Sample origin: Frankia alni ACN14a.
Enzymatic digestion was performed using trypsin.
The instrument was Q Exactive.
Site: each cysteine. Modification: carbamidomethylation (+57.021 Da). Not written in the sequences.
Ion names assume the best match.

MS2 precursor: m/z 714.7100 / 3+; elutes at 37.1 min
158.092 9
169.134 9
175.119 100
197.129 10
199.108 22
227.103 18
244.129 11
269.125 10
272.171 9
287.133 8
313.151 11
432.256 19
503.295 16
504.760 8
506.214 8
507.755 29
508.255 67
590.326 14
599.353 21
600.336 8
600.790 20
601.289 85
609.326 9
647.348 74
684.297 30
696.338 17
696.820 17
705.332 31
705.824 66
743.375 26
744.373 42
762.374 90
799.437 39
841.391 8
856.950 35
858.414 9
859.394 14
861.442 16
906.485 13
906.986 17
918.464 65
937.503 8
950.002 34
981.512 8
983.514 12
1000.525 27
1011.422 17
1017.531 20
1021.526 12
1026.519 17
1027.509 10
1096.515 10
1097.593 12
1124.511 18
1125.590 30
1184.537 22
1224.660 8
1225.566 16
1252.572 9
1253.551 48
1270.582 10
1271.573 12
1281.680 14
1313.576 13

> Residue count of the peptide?
Its length is 22 residues.

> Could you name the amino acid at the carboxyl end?
Residue: arginine (R).

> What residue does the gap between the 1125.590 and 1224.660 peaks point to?
A residue mass of 99.068, that of valine (V), matches the observed gap of 99.070.

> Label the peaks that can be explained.
mz,ion
175.119,y1
432.256,y4
503.295,y5
590.326,y6
647.348,y7
762.374,y8
861.442,y9
918.464,y10
1017.531,y11
799.437,y16++
856.950,y17++
906.485,y18++
950.002,y19++
1000.525,y20++
244.129,b3
1026.519,b10
1125.590,b11
1224.660,b12
1281.680,b13
158.092,y1-NH3
313.151,b4-H2O
504.760,b10-H2O++
1097.593,a11
169.134,int PV-CO
197.129,int PV
906.986,y18++ iso1

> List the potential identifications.
1. AATSVDERPVVVGVDGSAGSLR - confident

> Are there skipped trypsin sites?
There are none.

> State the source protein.
Stress-inducible protein putative adenine nucleotide-binding domain (FRAAL4243, Q0RHY8), residues 155 to 176.

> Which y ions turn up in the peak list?
y1, y4, y5, y6, y7, y8, y9, y10, y11, y16, y17, y18, y19 and y20.

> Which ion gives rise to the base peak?
The ion y1 accounts for m/z 175.119: the last residue (R), charge 1+.